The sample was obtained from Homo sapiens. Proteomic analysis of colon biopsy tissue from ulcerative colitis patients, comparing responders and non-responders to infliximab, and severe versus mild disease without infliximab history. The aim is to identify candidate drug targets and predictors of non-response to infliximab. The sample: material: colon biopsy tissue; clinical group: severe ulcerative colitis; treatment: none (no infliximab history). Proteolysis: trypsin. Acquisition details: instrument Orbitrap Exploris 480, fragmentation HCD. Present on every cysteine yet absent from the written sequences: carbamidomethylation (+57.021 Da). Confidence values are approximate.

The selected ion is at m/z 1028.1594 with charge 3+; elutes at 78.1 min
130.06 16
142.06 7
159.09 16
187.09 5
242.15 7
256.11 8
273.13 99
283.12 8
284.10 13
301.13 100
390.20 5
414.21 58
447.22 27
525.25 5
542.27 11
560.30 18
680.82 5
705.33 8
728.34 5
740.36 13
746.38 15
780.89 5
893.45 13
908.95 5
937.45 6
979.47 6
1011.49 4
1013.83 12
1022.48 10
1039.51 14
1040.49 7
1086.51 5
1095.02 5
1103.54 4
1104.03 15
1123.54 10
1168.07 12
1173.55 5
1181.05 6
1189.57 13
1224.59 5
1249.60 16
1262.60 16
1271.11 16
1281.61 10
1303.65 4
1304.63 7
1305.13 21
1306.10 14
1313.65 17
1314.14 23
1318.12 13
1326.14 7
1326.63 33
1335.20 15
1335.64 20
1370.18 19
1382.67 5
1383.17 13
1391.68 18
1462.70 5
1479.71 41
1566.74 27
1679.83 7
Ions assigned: 390.20 is y3, 447.22 is y4, 560.30 is y5, 746.38 is y6, 893.45 is y7, 1022.48 is y8, 1123.54 is y9, 1224.59 is y10, 1281.61 is y11, 1382.67 is y12, 1479.71 is y13, 740.36 is y13 2+, 1566.74 is y14, 1679.83 is y15, 908.95 is y16 2+, 937.45 is y17 2+, 1039.51 is y19 2+, 1104.03 is y20 2+, 1189.57 is y21 2+, 1271.11 is y22 2+, 1391.68 is y24 2+, 301.13 is b2, 414.21 is b3, 542.27 is b4, 705.33 is b5, 187.09 is y3-NH3 2+, 1095.02 is y20-H2O 2+, 1181.05 is y21-NH3 2+, 1262.60 is y22-NH3 2+, 1326.14 is y23-H2O 2+, 1326.63 is y23-NH3 2+, 1383.17 is y24-NH3 2+, 283.12 is b2-H2O, 284.10 is b2-NH3, 525.25 is b4-NH3, 1086.51 is b19-H2O 2+, 273.13 is a2, 242.15 is internal-IQ, 159.09 is W immonium
Candidate sequences:
- NWIQYK(carb)EGFGHLSPTGTTEFWLGNEK (good, 90%)
Explained intensity: 72%
Species: Homo sapiens
Precursor neutral mass: 3081.456 Da
Stretches of unproven order: N1-W2, G8-F9, N24-K26